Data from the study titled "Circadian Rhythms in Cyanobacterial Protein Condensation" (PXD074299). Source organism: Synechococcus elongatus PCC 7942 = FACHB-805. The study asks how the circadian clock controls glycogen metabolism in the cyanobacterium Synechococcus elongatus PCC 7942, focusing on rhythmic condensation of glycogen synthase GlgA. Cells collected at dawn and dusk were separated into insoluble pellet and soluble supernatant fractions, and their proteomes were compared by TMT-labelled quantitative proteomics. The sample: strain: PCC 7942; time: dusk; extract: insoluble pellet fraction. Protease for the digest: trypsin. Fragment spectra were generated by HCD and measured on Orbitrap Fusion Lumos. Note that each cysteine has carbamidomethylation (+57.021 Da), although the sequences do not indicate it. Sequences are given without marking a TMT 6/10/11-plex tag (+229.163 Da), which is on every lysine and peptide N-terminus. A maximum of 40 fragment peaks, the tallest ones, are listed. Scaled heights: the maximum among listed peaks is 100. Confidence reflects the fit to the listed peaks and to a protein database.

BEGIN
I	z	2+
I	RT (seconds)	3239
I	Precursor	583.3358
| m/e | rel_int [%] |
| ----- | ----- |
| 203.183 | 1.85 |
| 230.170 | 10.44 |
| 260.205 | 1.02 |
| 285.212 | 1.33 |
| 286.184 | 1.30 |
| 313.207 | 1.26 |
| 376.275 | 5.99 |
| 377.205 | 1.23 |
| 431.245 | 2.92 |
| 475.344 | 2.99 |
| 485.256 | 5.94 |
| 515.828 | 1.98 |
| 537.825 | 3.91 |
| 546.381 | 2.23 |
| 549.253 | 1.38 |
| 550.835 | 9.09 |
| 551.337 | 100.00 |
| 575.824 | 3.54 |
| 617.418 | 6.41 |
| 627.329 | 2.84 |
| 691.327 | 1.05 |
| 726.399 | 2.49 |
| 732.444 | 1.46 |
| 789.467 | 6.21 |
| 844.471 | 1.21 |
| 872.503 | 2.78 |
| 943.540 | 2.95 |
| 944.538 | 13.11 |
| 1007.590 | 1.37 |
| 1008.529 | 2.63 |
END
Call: M[+15.9949]GDAAVK, 0.90
Formula: C44[13C]8H90N10[15N]2O15S | Theoretical neutral mass: 1164.6578 Da | Share of listed intensity explained: 74% | Cleavages seen: 6 of 6 | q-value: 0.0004 | Species: Synechococcus elongatus | Stretches of unproven order: none
Annotated peaks:
551.34 → parent-CH4SO++
230.17 → cleaved tag
617.42 → y4
789.47 → y6
376.28 → y1
485.26 → b3-CH4SO
475.34 → y2
627.33 → b5-CH4SO
726.40 → b6-CH4SO
546.38 → y3
732.44 → y5
549.25 → b3
377.21 → b1
691.33 → b5